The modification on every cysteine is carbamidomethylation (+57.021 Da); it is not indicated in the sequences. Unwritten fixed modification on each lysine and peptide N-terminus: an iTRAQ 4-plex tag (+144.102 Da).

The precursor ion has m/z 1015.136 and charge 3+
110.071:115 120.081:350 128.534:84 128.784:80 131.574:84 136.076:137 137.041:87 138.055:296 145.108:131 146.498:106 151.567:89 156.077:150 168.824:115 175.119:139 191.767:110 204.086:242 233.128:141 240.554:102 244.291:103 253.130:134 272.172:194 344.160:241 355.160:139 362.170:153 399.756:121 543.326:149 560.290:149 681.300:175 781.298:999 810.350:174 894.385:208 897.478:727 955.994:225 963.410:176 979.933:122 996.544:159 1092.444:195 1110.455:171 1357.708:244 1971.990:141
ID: ECTMDLSEFMNPSPYTVPQEASLPR, fairly high
Mods: only the fixed ones; Chemical formula: C128[13C]3H203N32[15N]O44S3; Intensity explained: 59%; Bonds covered: 9 of 24; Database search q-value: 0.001; Protein: H(+)/Cl(-) exchange transporter 7 (Clcn7, O70496); Taxon: Mus musculus; Order taken from the database: E1-D5, S7-E8, F9-S13, P14-T16, P18-E20, A21-L23
Peak annotations: y1 +R = 175.119 | y2 +P = 272.172 | y5 +ASL = 543.326 | y8 +PQE = 897.478 | y9 +V = 996.544 | y12 +PYT = 1357.708 | b5 = 781.298 | b6 +L = 894.385 | b8 +SE = 1110.455 | b7-H2O = 963.410 | b8-H2O = 1092.444 | internal-PYT-H2O = 344.160 | internal-PQE = 355.160 | internal-PYT = 362.170 | imm. F = 120.081 | imm. Y = 136.076 | tag ion = 145.108

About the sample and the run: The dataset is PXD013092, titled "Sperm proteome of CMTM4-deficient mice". The sample under study is from Mus musculus. Protein digestion was performed with trypsin. The experiment used Q Exactive as its mass spectrometer.